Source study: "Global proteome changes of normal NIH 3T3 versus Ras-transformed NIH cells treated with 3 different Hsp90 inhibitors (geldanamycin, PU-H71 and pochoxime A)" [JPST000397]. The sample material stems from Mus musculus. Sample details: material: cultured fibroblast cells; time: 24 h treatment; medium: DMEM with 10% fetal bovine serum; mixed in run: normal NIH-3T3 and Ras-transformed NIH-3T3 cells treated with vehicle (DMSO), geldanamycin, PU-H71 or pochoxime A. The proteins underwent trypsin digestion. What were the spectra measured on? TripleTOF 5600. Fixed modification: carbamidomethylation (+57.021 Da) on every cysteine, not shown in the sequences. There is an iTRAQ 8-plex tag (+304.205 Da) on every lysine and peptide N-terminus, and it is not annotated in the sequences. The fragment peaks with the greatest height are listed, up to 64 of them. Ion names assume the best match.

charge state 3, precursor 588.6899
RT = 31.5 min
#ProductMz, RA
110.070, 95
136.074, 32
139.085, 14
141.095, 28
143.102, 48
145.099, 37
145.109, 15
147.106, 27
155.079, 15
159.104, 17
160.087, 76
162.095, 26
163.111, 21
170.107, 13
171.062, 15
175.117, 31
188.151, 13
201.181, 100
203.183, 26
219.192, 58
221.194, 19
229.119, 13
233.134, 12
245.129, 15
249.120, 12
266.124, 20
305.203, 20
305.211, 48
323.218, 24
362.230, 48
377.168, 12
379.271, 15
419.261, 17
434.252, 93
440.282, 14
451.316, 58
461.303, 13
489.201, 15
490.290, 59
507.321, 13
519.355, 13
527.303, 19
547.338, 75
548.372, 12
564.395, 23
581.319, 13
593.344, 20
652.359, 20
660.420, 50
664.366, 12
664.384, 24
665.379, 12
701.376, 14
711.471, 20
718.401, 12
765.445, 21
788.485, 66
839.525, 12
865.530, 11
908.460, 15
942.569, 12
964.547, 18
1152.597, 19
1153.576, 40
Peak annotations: 110.07 is imm. H, 434.25 is b1, 547.34 is b2, 788.49 is b4, 451.32 is y1, 660.42 is b3, 305.21 is whole tag, 564.40 is y2, 711.47 is y3, 527.30 is b6^2, 839.53 is y4
Possible identities:
1. ELLQHQFLK 0.99
Modifications: only the fixed ones; Formula: C68[13C]14H134N20[15N]2O20; Calculated mass: 1763.0555 Da; Mass error: -4.3 ppm; Matched intensity: 31%; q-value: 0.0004; Taxon: Mus musculus; Precursor neutral mass: 1763.048 Da